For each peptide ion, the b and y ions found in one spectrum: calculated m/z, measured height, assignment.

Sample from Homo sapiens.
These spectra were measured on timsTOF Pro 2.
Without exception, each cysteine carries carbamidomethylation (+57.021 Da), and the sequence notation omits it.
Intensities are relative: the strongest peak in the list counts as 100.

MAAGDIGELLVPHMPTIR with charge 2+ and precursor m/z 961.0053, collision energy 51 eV
{616.276, 100%} (b7+)
{486.303, 80%} (y4+)
{851.456, 74%} (y7+)
{858.403, 67%} (b9+)
{745.319, 66%} (b8+)
{1304.667, 63%} (b13+)
{950.524, 56%} (y8+)
{559.254, 55%} (b6+)
{1362.756, 51%} (y12+)
{1063.608, 49%} (y9+)
{1305.735, 48%} (y11+)
{446.170, 40%} (b5+)
{1176.692, 38%} (y10+)
{971.487, 28%} (b10+)
{1070.555, 20%} (b11+)
{617.344, 6%} (y5+)

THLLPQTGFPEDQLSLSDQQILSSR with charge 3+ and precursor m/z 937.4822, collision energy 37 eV
{789.402, 100%} (b14++)
{462.267, 98%} (y4+)
{995.531, 78%} (b9+)
{1033.527, 73%} (y9+)
{908.458, 72%} (y16++)
{832.918, 71%} (b15++)
{1175.090, 67%} (b21++)
{1346.727, 67%} (y12+)
{848.462, 65%} (b8+)
{1173.582, 57%} (y21++)
{575.351, 54%} (y5+)
{465.282, 46%} (b4+)
{831.468, 35%} (y7+)
{1146.611, 23%} (y10+)

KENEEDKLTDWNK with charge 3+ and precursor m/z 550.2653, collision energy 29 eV
{601.780, 100%} (b10++)
{696.326, 79%} (y11++)
{493.743, 75%} (b8++)
{776.394, 70%} (y6+)
{1148.558, 69%} (y9+)
{510.261, 64%} (y8++)
{501.230, 62%} (b4+)
{574.783, 62%} (y9++)
{760.847, 60%} (y12++)
{544.267, 57%} (b9++)
{745.300, 55%} (b6+)
{873.395, 44%} (b7+)
{751.842, 34%} (b12++)
{986.479, 31%} (b8+)
{663.310, 27%} (y5+)

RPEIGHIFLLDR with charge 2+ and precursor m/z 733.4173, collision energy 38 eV
{553.309, 100%} (b5+)
{663.382, 77%} (y5+)
{950.521, 70%} (b8+)
{1309.726, 54%} (y11+)
{1083.631, 51%} (y9+)
{690.368, 50%} (b6+)
{803.452, 45%} (b7+)
{913.525, 42%} (y7+)
{516.314, 34%} (y4+)

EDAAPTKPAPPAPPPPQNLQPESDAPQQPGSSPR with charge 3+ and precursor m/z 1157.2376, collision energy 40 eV
{600.310, 100%} (y6+)
{1259.116, 74%} (b25++)
{1009.521, 68%} (b20++)
{1146.579, 58%} (b12+)
{1114.041, 57%} (y21++)
{888.949, 42%} (b18++)
{728.369, 38%} (y7+)
{881.436, 38%} (b9+)
{1246.612, 34%} (y24++)
{503.257, 32%} (y5+)
{1452.671, 26%} (y14+)

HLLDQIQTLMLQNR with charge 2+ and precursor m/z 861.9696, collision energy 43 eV
{417.220, 100%} (y3+)
{364.234, 97%} (b3+)
{720.404, 91%} (b6+)
{661.345, 90%} (y5+)
{848.462, 86%} (b7+)
{530.305, 81%} (y4+)
{1359.705, 75%} (y11+)
{1003.535, 68%} (y8+)
{1116.619, 64%} (y9+)
{479.261, 63%} (b4+)
{607.320, 63%} (b5+)
{1244.678, 40%} (y10+)
{774.429, 30%} (y6+)
{875.477, 29%} (y7+)
{1472.789, 26%} (y12+)

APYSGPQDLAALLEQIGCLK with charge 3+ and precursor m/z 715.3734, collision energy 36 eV
{718.392, 100%} (y6+)
{477.249, 99%} (y4+)
{1071.510, 90%} (b11+)
{929.436, 72%} (b9+)
{1184.595, 69%} (b12+)
{816.352, 69%} (b8+)
{847.434, 69%} (y7+)
{420.228, 64%} (y3+)
{1000.473, 49%} (b10+)
{590.333, 45%} (y5+)
{834.953, 44%} (y15++)
{960.518, 42%} (y8+)
{988.512, 36%} (y18++)
{1073.602, 34%} (y9+)
{701.325, 34%} (b7+)
{1144.639, 20%} (y10+)